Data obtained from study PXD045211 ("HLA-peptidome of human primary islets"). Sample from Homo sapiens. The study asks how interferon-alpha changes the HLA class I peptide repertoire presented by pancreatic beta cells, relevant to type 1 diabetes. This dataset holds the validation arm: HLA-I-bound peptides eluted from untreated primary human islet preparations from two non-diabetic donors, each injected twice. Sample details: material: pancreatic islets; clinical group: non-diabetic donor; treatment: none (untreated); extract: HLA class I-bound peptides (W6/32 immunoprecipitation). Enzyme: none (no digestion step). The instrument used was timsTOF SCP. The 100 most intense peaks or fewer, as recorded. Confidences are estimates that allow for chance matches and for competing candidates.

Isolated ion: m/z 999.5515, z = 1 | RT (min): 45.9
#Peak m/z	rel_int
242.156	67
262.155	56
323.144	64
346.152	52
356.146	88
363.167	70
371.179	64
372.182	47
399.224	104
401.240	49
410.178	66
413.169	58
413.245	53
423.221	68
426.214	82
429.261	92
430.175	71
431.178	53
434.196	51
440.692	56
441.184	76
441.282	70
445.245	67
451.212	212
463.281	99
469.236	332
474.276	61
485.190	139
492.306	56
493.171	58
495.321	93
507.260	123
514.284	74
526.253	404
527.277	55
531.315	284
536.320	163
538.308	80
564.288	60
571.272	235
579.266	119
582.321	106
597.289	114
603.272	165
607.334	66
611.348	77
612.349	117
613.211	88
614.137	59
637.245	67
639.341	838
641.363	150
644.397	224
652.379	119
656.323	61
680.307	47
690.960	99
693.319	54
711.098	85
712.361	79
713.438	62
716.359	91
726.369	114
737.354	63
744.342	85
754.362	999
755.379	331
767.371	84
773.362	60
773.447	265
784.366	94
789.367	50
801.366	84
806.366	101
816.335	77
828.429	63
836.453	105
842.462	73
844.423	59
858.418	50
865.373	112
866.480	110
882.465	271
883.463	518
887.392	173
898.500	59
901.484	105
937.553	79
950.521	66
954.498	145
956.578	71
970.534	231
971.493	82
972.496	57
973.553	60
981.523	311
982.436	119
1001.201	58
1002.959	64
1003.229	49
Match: PEELGLDKV
Certainty: 0.98
PTMs: none | Theoretical neutral mass: 998.5284 Da | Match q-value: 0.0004 | From protein: Cytochrome c oxidase subunit 5A, mitochondrial (COX5A, P20674) | Residues: 142-150 | Observed mass: 998.544 Da | Residues whose order the peaks leave open: P1-E2
Annotated peaks:
b3 356.15
EEL internal 372.18
LGLD internal 399.22
ELGL internal 413.25
b4-18 451.21
b4 469.24
y5-17 514.28
b5 526.25
y5 531.32
a6 611.35
b6 639.34
y6 644.40
a7 726.37
b7 754.36
y7 773.45
b8 882.47
precursor-18 981.52